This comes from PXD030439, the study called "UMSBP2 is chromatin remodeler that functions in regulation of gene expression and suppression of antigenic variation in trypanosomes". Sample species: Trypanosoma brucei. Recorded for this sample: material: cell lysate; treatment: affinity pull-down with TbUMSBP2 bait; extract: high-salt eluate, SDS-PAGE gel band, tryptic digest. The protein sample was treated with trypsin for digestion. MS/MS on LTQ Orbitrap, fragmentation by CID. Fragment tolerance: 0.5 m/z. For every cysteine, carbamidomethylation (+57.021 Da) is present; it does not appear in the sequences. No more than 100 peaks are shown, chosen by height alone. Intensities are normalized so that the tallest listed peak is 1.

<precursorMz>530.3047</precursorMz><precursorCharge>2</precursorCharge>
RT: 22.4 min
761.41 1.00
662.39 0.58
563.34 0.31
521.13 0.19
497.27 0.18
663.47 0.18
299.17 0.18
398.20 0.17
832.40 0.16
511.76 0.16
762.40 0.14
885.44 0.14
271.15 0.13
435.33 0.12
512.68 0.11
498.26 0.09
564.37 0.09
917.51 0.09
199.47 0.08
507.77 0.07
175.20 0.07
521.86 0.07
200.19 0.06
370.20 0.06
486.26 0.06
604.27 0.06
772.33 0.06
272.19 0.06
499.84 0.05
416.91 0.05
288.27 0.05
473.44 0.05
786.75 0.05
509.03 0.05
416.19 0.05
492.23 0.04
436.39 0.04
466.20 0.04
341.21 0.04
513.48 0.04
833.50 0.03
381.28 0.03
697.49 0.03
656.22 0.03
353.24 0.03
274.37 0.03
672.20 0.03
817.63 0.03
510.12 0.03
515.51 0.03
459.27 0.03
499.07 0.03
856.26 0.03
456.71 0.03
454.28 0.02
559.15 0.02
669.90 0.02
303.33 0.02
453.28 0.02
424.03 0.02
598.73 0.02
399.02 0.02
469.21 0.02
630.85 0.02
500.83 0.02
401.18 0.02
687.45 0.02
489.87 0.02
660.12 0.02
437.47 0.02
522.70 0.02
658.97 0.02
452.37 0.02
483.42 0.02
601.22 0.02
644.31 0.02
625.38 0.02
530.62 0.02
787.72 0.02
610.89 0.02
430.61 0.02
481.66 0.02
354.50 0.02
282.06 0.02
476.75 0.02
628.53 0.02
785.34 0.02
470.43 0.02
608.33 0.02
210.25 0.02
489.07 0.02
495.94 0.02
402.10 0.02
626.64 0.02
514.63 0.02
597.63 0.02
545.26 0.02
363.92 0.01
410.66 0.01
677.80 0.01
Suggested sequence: AAGVVVQM[Oxidation]IR (prob. 0.99)
Calculated mass: 1058.5907 Da | Precursor error: +4.0 ppm | Share of listed intensity explained: 59% | Backbone bonds with an ion: 8 of 9 | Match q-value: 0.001 | Precursor neutral mass: 1058.595 Da | Order not shown by the fragments: none
Ions assigned: y1 at 175.20; y2 at 288.27; y3 at 435.33; y4 at 563.34; y5 at 662.39; y6 at 761.41; y8 at 917.51; b3 at 200.19; b4 at 299.17; b5 at 398.20; b6 at 497.27; b8 at 772.33; b9 at 885.44; a5 at 370.20; a4 or y2-17 at 271.15; parent-18^2+ at 521.13; b5 isotope at 399.02; y3 isotope at 436.39; y4 isotope at 564.37; y5 isotope at 663.47; y6 isotope at 762.40